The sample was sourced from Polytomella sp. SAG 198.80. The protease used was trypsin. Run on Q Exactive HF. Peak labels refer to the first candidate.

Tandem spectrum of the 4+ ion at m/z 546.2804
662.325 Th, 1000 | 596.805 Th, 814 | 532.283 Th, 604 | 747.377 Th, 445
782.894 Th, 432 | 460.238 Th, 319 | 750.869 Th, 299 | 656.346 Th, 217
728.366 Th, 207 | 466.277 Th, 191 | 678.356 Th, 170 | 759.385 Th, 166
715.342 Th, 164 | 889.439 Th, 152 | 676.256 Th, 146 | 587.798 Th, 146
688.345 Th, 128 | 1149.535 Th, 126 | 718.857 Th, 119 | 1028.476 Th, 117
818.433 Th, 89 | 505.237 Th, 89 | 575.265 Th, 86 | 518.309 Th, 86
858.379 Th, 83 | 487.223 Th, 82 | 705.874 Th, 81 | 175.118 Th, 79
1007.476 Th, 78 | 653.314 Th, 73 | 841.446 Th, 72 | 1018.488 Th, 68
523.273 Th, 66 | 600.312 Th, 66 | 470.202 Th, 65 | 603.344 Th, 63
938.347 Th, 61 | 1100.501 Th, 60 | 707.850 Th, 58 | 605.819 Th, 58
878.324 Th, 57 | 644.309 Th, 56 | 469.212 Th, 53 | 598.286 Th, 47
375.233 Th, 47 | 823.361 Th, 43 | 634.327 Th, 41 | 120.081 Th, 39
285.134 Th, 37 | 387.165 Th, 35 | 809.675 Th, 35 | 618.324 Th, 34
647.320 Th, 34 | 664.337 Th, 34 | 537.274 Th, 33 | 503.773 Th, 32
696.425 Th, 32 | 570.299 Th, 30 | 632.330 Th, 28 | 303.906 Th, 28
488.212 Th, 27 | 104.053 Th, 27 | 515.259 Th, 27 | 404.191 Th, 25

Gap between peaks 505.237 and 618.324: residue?
With a residue mass of 113.084, leucine or isoleucine (L/I) matches the gap of 113.087.

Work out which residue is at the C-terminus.
Residue: arginine (R).

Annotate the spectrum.
175.118 y1 +R, 466.277 y3 +YK, 678.356 y5 +PD, 503.773 y8++ +TAR, 532.283 y9++ +G, 596.805 y10++ +E, 662.325 y11++ +M, 747.377 y13++ +GL, 782.894 y14++ +A, 404.191 b3 +QFQ, 505.237 b4 +T, 618.324 b5 +I, 523.273 y9-H2O++, 587.798 y10-H2O++, 653.314 y11-H2O++, 387.165 b3-NH3, 487.223 b4-H2O, 488.212 b4-NH3, 600.312 b5-H2O, 728.366 b7-H2O, 841.446 b8-H2O, 104.053 Imm-M, 120.081 Imm-F

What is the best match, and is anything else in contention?
QFQTIAGLMEGTARPDYKR [firm, 99%]

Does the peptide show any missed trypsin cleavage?
Missed cleavages: 1; C-terminal to K18.

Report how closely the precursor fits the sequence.
The m/z calculates to 546.2823, so the error is -3.5 ppm.